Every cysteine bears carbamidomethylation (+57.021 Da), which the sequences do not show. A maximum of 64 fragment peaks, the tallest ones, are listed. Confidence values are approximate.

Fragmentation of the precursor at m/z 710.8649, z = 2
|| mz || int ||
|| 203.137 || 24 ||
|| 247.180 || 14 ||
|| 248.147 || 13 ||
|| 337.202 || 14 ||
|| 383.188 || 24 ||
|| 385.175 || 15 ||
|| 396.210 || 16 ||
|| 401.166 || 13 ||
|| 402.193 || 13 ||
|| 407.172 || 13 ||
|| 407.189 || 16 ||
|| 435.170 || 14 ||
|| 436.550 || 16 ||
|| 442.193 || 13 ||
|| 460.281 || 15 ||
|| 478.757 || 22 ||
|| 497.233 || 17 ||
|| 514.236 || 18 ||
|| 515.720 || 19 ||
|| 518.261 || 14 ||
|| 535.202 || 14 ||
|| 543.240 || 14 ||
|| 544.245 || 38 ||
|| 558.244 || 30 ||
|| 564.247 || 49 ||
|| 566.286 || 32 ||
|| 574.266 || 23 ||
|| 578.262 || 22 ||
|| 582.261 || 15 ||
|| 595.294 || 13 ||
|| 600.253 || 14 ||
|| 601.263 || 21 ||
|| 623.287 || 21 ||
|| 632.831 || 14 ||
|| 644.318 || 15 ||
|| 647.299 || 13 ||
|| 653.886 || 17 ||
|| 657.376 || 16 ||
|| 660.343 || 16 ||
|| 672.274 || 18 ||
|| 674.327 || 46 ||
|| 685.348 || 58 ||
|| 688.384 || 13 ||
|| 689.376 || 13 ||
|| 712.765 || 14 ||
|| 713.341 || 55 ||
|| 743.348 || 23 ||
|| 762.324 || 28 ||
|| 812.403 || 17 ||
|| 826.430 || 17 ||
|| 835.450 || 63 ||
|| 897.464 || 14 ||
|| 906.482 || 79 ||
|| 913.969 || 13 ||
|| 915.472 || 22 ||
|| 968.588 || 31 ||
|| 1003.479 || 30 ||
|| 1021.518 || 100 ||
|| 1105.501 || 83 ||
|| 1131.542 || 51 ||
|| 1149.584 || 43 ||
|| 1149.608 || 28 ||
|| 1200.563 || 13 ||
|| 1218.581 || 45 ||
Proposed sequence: GTLQDAFDLEALK
Certainty: very high
Formula: C63H101N15O22 | Error: -6.6 ppm | Matched intensity: 24% | Source protein: Aspartate-semialdehyde dehydrogenase (asd, P0A9R0) | Position in protein: 52-64 | Organism: Escherichia coli | Precursor neutral mass: 1419.715 Da | Specificity: one end was not made by the enzyme
Peak identities: {"460.28": "y4", "688.38": "y6", "835.45": "y7", "906.48": "y8", "1021.52": "y9", "1149.58": "y10", "566.29": "y10-18^2+", "383.19": "b4-17", "497.23": "b5-18"}

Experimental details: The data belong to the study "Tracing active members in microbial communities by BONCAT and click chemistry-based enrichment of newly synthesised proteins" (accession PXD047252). Organisms in this study: Saccharomyces cerevisiae and Escherichia coli str. K-12 substr. W3110. The study develops a workflow to enrich newly synthesised proteins labelled by BONCAT (azidohomoalanine) using click chemistry and streptavidin affinity capture for metaproteomics. It was tested on a mixture of AHA-labelled E. coli shifted from glucose to lactose and unlabelled yeast. It was then applied to a laboratory biogas reactor community shifted from glucose to ethanol. The sample: extract: newly synthesised protein eluate (amino acid-blocked streptavidin beads). Digestion protease: trypsin. The data come from Bruker Daltonics timsTOF series.